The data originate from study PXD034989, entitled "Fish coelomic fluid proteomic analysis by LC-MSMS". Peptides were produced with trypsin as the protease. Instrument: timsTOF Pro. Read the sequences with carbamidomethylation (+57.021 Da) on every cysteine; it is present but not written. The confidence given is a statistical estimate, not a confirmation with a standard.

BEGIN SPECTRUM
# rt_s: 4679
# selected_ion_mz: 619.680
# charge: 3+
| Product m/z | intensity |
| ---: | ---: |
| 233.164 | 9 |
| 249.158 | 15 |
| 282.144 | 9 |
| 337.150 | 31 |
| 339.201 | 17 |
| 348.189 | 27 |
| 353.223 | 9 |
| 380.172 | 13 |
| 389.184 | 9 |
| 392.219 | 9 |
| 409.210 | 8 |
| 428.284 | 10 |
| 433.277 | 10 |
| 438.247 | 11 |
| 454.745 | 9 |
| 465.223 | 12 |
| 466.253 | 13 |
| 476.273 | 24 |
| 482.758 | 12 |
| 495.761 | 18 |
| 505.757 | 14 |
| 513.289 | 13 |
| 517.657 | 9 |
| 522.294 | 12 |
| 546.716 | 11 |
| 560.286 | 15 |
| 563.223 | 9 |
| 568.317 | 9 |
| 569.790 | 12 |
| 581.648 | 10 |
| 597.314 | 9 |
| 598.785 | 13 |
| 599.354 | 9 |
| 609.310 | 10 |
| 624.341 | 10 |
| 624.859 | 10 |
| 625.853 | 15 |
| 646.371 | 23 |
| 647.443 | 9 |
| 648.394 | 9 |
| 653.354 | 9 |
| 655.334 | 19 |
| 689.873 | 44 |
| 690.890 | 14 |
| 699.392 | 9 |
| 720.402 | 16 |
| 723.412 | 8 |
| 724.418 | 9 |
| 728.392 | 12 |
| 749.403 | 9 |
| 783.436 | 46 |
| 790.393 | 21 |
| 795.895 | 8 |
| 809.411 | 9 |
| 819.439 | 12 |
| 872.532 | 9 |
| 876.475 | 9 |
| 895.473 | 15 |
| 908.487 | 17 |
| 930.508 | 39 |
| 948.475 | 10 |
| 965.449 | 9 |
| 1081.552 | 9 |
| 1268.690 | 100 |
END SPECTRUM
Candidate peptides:
- LAYLQPQLFHGLSELK	90%
Modified residues: none
Formula: C88H137N21O23
Calculated mass: 1856.0196 Da
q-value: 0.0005
Measured neutral mass: 1856.018 Da
Ion assignments: {"339.201": "internal LQP", "348.189": "b3", "392.219": "y7^2", "476.273": "y4", "513.289": "y9-H2O^2", "522.294": "y9^2", "625.853": "y11-H2O^2", "646.371": "y6", "689.873": "y12-H2O^2", "783.436": "y7", "930.508": "y8", "1268.690": "b11"}